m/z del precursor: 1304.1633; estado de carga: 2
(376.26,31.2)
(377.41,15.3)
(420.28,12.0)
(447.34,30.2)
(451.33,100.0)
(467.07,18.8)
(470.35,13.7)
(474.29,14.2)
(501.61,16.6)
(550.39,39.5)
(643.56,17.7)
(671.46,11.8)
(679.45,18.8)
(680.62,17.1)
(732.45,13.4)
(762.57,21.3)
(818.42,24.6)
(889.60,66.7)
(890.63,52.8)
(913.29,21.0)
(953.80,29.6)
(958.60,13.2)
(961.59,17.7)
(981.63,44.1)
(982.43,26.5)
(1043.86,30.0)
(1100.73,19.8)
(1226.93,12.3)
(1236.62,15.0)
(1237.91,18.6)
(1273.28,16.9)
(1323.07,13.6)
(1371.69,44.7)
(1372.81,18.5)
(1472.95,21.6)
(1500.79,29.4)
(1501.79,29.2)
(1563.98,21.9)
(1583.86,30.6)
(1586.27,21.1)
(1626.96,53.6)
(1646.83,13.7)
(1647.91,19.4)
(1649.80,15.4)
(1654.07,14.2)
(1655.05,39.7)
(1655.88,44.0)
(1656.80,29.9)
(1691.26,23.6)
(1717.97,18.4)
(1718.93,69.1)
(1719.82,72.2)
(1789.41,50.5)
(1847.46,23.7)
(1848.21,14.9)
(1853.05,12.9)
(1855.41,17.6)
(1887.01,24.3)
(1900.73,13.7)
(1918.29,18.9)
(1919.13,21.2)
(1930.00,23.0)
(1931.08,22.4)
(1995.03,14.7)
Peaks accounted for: 451.33 y1, 550.39 y2, 679.45 y3, 889.60 y5, 1236.62 y8, 1626.96 y11, 376.26 b1, 447.34 b2, 818.42 b6, 981.63 b7, 1371.69 b10, 1500.79 b11, 1718.93 b13, 982.43 b7 iso1, 1372.81 b10 iso1, 1501.79 b11 iso1, 1719.82 b13 iso1
Possible identities:
* [iTRAQ8plex]-AANEAGYFNEEM[Oxidation]APIEVK[iTRAQ8plex] (0.99)
Modified residues: an iTRAQ 8-plex tag on the N-terminus, oxidation on M12 and an iTRAQ 8-plex tag on K18 | Elemental formula: C101[13C]14H179N27[15N]2O37S | Error: -1.0 ppm | Share of listed intensity explained: 42% | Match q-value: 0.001 | Observed mass: 2606.312 Da

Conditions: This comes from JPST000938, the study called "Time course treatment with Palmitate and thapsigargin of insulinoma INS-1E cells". This sample is of Rattus rattus origin. Recorded for this sample: material: INS-1E insulinoma cells; strain: INS-1E. Protein digestion was performed with trypsin. Tandem mass spectra were obtained on LTQ Orbitrap Velos by means of CID fragmentation. MS2 resolution: low (0.5 m/z tolerance).